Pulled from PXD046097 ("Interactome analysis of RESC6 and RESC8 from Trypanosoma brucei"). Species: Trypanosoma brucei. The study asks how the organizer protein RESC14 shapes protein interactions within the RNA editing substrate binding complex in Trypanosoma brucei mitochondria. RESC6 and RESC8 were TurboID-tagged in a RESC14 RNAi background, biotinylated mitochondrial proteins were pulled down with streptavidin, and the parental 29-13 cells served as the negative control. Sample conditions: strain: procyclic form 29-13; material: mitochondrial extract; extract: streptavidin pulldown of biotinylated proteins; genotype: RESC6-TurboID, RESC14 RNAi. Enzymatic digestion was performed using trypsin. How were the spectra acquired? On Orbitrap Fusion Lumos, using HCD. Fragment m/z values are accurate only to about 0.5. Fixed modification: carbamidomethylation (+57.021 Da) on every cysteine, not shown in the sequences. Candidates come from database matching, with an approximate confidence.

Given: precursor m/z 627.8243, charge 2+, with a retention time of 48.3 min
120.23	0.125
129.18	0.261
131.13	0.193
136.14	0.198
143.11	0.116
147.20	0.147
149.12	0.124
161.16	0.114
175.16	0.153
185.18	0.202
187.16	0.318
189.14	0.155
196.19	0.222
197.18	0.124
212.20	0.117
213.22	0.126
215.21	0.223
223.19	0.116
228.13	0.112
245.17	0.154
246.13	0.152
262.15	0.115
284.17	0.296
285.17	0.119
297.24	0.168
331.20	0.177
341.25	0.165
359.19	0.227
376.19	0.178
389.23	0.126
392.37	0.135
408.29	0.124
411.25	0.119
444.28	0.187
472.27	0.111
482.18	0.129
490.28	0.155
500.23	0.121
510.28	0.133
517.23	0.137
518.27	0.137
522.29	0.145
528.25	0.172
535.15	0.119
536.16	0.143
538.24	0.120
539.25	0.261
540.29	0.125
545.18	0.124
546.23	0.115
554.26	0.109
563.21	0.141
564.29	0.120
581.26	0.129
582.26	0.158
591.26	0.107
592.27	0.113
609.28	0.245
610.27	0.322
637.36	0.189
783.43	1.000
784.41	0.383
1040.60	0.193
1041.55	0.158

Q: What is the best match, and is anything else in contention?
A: ITSGIPFYNDK (prob. 0.99)

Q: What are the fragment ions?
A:
ion	m/z
imm. F	120.23
y1-H2O	129.18
imm. Y	136.14
y1	147.20
a2	187.16
b2	215.21
y2-NH3	245.17
y2	262.15
b3-H2O	284.17
a4	331.20
b4-H2O	341.25
b4	359.19
y3	376.19
y6^2+	392.37
b5	472.27
y4-NH3	522.29
y4	539.25
y4 13C	540.29
y6	783.43
y6 13C	784.41
y9	1040.60
y9 13C	1041.55